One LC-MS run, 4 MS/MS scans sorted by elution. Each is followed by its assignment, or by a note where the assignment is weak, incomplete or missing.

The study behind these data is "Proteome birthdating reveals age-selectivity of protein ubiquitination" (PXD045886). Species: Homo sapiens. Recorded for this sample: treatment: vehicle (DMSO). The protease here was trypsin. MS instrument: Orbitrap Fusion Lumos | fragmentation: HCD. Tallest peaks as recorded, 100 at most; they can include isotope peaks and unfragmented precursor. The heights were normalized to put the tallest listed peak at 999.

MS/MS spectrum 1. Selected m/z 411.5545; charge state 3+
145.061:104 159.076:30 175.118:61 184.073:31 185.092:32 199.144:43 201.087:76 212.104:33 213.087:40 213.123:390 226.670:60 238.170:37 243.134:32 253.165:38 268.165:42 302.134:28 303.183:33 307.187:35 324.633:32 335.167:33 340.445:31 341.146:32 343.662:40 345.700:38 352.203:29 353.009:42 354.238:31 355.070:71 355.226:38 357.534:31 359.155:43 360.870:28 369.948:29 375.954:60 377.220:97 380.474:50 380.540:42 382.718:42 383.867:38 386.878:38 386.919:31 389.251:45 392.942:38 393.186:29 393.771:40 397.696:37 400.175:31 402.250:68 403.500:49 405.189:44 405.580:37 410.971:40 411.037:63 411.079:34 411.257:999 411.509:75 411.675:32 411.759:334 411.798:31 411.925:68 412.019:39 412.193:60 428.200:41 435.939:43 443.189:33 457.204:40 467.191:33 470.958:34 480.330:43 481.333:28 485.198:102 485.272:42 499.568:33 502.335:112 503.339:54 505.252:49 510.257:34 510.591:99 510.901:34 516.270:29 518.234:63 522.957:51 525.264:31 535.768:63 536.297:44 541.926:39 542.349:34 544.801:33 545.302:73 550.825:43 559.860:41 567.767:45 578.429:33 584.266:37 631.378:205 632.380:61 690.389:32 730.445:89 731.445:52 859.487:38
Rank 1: GSGTAEVELK[GG]K, fairly high or GSGTAEVELKK[GG], very low
The doubt is over which residue is modified.
Identified fragments (best match):
b2	145.06
b3-H2O	184.07
y4-H2O^2+	307.19
y2	389.25
b6-H2O	485.20
y3	502.34
y3 M+1	503.34
y9^2+	544.80
b7-H2O	584.27
y4	631.38
y4 M+1	632.38
y5	730.45
y5 M+1	731.45
y6	859.49

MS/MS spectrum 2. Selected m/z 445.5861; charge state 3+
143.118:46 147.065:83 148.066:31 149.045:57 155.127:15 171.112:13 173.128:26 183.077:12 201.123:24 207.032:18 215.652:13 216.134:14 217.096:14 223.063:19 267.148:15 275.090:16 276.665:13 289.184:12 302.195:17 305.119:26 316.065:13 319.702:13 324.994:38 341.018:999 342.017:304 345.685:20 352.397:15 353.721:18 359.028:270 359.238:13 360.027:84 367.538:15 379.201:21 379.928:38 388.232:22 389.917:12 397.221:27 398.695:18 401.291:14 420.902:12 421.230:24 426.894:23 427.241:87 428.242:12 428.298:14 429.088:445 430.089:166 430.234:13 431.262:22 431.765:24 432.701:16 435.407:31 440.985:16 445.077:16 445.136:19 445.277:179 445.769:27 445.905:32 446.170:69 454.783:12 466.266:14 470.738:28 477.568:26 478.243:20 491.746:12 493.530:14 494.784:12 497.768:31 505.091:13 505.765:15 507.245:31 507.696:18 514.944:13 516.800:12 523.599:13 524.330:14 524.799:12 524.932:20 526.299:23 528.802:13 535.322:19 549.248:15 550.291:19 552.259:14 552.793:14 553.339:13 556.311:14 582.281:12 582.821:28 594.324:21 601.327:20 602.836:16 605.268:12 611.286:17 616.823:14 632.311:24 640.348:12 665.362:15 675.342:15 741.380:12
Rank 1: GLGLSK[GG]AYVGQK, fairly high
Identified fragments:
a2	143.12
b2	171.11
y4^2+	216.13
y4	431.26
y8^2+	497.77
y10^2+	582.82
y5	594.32
y6	665.36

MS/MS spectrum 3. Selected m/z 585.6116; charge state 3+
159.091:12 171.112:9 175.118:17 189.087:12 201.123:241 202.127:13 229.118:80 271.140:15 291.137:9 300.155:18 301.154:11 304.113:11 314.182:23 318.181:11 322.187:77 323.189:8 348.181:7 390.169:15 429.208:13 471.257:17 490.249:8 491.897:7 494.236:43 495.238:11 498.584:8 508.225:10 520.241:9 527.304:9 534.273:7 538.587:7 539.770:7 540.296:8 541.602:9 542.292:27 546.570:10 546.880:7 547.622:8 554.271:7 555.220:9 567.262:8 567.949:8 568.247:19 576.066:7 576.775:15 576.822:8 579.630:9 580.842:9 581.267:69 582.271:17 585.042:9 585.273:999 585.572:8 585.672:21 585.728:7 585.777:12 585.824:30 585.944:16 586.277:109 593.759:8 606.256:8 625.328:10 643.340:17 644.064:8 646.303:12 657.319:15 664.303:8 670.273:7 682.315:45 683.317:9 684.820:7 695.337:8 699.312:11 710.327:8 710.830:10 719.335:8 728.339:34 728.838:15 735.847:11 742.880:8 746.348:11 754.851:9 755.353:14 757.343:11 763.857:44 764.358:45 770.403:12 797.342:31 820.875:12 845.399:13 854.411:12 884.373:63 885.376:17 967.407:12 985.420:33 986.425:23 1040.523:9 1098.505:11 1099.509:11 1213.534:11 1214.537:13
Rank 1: DLAK[GG]DITSDTSGDFR, high
Identified fragments:
y1	175.12
int. TS	189.09
a2	201.12
a2 M+1	202.13
b2	229.12
y5^2+	291.14
b3	300.16
int. TSD	304.11
int. AK[GG]	314.18
y2	322.19
y2 M+1	323.19
y7-H2O^2+	390.17
int. AK[GG]D	429.21
int. K[GG]DI	471.26
y4	494.24
y4 M+1	495.24
b4	542.29
y5	581.27
y5 M+1	582.27
b5	657.32
y6-H2O	664.30
y6	682.32
y6 M+1	683.32
y12-H2O^2+	719.34
y12^2+	728.34
y12^2+ M+1	728.84
y13-H2O^2+	754.85
y13-H2O^2+ M+1	755.35
y13^2+	763.86
y13^2+ M+1	764.36
b6	770.40
y7	797.34
y8	884.37
y8 M+1	885.38
y9-H2O	967.41
y9	985.42
y9 M+1	986.43
y10	1098.51
y10 M+1	1099.51
y11	1213.53
y11 M+1	1214.54

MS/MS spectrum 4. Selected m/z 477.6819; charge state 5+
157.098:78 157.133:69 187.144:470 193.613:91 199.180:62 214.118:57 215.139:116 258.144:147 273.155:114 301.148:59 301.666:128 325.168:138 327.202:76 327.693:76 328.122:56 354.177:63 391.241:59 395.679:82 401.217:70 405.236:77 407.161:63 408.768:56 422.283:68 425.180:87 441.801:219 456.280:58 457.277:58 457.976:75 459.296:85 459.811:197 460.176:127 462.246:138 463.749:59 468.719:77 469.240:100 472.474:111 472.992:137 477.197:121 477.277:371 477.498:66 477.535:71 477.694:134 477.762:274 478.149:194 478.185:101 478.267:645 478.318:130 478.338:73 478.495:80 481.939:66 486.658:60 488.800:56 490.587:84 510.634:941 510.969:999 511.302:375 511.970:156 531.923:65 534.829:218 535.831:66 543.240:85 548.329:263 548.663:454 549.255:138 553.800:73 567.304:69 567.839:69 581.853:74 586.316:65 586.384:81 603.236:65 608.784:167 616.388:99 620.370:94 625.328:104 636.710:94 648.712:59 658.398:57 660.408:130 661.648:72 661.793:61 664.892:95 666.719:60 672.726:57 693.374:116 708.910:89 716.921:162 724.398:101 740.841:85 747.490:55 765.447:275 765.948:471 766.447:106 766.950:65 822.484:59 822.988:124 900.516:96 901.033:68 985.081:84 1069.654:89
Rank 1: GVTIASGGVLPNIHPELLAK[GG]KR, medium or GVTIASGGVLPNIHPELLAKK[GG]R, very low
The doubt is over which residue is modified.
Identified fragments (best match):
b2	157.10
int. GGV	214.12
b3	258.14
int. SGGV	301.15
int. GGVL	327.20
int. PNIH	462.25
y12^3+	510.63
y12^3+ M+1	510.97
y12^3+ M+2	511.30
y8^2+	534.83
y13^3+	548.33
y13^3+ M+1	548.66
b7	586.32
y4	616.39
b8-H2O	625.33
y11^2+	716.92
b9-H2O	724.40
y12^2+	765.45
y12^2+ M+1	765.95
int. PELLAK[GG]	766.45